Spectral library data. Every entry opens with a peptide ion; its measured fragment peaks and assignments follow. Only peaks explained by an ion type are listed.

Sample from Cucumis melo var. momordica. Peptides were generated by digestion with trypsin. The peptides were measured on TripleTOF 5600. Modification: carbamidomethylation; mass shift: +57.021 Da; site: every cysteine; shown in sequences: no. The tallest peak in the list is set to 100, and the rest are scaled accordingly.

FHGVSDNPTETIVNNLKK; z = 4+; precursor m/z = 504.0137
120.082:57 "imm(F)"
129.102:91 "y1-18"
147.112:54 "y1"
285.137:72 "b2"
342.159:38 "b3"
441.230:39 "b4"
571.323:39 "y10-18(2+)"
599.346:53 "y5-17"
616.379:63 "y5"
643.285:56 "b6"
715.459:95 "y6"
757.327:100 "b7"
929.582:37 "y8"
1256.718:63 "y11"
How sure: near certain, 99%